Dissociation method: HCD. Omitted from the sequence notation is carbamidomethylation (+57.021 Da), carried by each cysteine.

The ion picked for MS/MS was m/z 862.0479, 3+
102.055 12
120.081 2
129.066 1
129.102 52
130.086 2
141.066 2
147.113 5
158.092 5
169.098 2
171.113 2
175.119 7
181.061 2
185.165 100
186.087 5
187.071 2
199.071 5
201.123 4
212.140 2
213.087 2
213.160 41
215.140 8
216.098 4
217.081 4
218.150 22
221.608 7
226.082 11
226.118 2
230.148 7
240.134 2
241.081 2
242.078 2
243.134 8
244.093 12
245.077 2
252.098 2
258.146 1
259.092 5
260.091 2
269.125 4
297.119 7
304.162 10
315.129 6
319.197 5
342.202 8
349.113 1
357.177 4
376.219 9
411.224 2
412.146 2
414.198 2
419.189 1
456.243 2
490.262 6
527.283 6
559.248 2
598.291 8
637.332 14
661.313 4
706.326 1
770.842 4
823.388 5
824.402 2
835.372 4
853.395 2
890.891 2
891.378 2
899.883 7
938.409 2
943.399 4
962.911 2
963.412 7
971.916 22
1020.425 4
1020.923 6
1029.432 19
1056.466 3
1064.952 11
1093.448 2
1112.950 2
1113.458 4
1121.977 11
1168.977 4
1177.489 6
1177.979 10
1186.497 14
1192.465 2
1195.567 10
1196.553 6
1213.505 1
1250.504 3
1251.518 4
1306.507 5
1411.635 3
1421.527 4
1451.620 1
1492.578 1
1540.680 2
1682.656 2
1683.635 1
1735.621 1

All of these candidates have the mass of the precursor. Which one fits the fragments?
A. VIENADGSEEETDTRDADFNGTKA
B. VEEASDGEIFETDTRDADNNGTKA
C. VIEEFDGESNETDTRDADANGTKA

Candidate A.

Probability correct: 99%
Ions assigned: 102.06 -> Imm-E | 120.08 -> Imm-F | 158.09 -> internal-NA-CO | 185.17 -> a2 | 186.09 -> internal-NA | 187.07 -> internal-AD | 199.07 -> internal-SE-H2O | 201.12 -> y2-NH3 | 212.14 -> internal-TK-H2O | 213.16 -> b2 | 215.14 -> internal-IE-CO | 216.10 -> internal-EN-CO | 217.08 -> internal-SE | 218.15 -> y2 | 226.08 -> internal-EN-H2O | 230.15 -> internal-TK | 241.08 -> internal-EE-H2O | 243.13 -> internal-IE | 244.09 -> internal-EN | 259.09 -> internal-EE | 297.12 -> internal-ENA-H2O | 315.13 -> internal-ENA | 319.20 -> y3 | 342.20 -> b3 | 357.18 -> internal-IEN | 376.22 -> y4 | 456.24 -> b4 | 490.26 -> y5 | 527.28 -> b5 | 598.29 -> y11^2+ | 637.33 -> y6 | 706.33 -> y13^2+ | 770.84 -> y14^2+ | 823.39 -> y8 | 835.37 -> y15^2+ | 890.89 -> y16-H2O^2+ | 891.38 -> y16-NH3^2+ | 899.88 -> y16^2+ | 938.41 -> y9 | 943.40 -> y17^2+ | 962.91 -> y18-H2O^2+ | 963.41 -> y18-NH3^2+ | 971.92 -> y18^2+ | 1020.43 -> y19-H2O^2+ | 1020.92 -> y19-NH3^2+ | 1029.43 -> y19^2+ | 1064.95 -> y20^2+ | 1112.95 -> y21-H2O^2+ | 1113.46 -> y21-NH3^2+ | 1121.98 -> y21^2+ | 1177.49 -> y22-H2O^2+ | 1177.98 -> y22-NH3^2+ | 1186.50 -> y22^2+ | 1195.57 -> y11 | 1411.64 -> y13 | 1540.68 -> y14